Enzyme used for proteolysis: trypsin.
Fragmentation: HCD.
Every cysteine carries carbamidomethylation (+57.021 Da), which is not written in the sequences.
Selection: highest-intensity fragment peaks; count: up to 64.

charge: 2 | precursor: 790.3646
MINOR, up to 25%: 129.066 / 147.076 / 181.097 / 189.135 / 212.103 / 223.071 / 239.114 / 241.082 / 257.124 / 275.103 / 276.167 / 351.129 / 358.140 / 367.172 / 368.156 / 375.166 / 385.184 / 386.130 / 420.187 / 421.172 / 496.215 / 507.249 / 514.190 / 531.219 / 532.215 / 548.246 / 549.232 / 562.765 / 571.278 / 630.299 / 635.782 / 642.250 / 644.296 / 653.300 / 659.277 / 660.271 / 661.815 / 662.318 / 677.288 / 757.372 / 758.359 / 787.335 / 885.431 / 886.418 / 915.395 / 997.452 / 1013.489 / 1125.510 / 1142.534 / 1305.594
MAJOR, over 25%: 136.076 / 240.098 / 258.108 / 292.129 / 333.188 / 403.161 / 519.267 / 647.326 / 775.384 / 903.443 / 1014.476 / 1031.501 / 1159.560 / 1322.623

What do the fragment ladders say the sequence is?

The precursor at m/z 790.3646, charge 2+, has a neutral mass of 1578.715 Da.

Beginning at water plus a proton (19.018), read the y ions from the C-terminus:
y? 189.135: +170.117 = a gap consistent with A + V, or G + L/I
y? 276.167: +87.032 = S
y? 333.188: +57.021 = G
y? 519.267: +186.079 = W
y? 647.326: +128.059 = Q
y? 775.384: +128.058 = Q
y? 903.443: +128.059 = Q
y? 1031.501: +128.058 = Q
y? 1159.560: +128.059 = Q
y? 1322.623: +163.063 = Y
Remaining mass between the last y ion and MH+: 257.10 = a gap consistent with A + W, or C(+57.02) + P, or E + Q

b series, reading in from the N-terminus, initial value a proton (1.007):
b2 258.108: +257.101 = a gap consistent with A + W, or C(+57.02) + P, or E + Q
b3 421.172: +163.064 = Y
b4 549.232: +128.060 = Q
b5 677.288: +128.056 = Q

Together the steps give {257.101}YQQQQQWGS{170.117}, with each open stretch written as its mass.

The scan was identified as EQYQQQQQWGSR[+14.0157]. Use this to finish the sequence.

EQ accounts for the 257.101 gap (calc. 257.101).
R[+14.0157] accounts for the 170.117 gap (calc. 170.117).
Peptide mass: 1578.718 Da (calculated).

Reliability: very high
Peaks accounted for: 1031.501 = y(8), 903.443 = y(7), 333.188 = y(3), 775.384 = y(6), 519.267 = y(4), 136.076 = imm Y, 240.098 = b(2)-H2O, 1159.560 = y(9), 647.326 = y(5), 1322.623 = y(10), 292.129 = int QY, 258.108 = b(2), 403.161 = b(3)-H2O, 1014.476 = y(8)-NH3, 420.187 = int QYQ, 886.418 = y(7)-NH3, 1142.534 = y(9)-NH3, 257.124 = int QQ, 531.219 = b(4)-H2O, 571.278 = y(9)-H2O²⁺, 659.277 = b(5)-H2O, 758.359 = y(6)-NH3, 189.135 = y(1), 276.167 = y(2), 630.299 = y(5)-NH3, 421.172 = b(3), 241.082 = b(2)-NH3, 548.246 = int QYQQ, 385.184 = int QQQ, 787.335 = b(6)-H2O, 1305.594 = y(10)-NH3, 507.249 = y(8)-H2O²⁺, 885.431 = y(7)-H2O, 653.300 = y(10)-NH3²⁺, 1013.489 = y(8)-H2O, 677.288 = b(5), 662.318 = y(10)²⁺+i, 661.815 = y(10)²⁺, 549.232 = b(4), 915.395 = b(7)-H2O, 757.372 = y(6)-H2O